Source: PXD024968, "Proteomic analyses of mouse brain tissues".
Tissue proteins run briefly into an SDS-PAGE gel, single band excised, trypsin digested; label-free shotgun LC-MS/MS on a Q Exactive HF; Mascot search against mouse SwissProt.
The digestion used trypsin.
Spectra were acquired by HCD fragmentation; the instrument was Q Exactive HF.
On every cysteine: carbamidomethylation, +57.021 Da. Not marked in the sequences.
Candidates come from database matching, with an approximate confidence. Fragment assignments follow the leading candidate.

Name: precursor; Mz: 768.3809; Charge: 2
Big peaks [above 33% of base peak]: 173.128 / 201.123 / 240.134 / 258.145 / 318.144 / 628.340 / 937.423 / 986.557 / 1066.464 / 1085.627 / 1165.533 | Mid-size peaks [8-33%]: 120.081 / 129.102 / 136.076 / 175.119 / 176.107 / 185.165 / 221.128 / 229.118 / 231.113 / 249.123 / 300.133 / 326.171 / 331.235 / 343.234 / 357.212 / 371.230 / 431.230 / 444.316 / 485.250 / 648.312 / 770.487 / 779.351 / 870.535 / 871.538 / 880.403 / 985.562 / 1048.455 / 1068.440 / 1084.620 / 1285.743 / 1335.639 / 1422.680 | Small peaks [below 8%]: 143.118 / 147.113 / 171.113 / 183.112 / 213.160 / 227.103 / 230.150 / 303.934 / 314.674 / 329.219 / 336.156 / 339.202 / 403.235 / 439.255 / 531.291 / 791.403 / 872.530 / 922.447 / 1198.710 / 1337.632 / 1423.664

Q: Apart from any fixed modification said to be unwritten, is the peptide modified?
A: No modifications to list.

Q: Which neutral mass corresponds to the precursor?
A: Using (m/z − 1.00728) × 2, the mass is 1534.747 Da.

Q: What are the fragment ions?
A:
ion	m/z
y1	175.12
y3	485.25
y4	648.31
y5	779.35
y6	880.40
y7	937.42
y8	1066.46
y9	1165.53
y11	1335.64
y12	1422.68
b2	201.12
b3	258.15
b4	371.23
y8-H2O	1048.46
b2-H2O	183.11
b3-H2O	240.13
a2	173.13
a3	230.15
a4	343.23
int GL-CO	143.12
int GL	171.11
int LV-CO	185.17
int LV	213.16
int VE	229.12
int SGLV	357.21
imm. F	120.08
imm. Y	136.08

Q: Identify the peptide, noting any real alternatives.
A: ISGLVEGTMYYFR
Chance of being right: 99%
Other contenders: -
Apparently also in the isolation window: FTSIVDTPEVILAK/2 at m/z 766.93, with y1 147.11, b2 249.12, y3 331.24, b3 336.16, y4 444.32, y9 985.56, y10 1084.62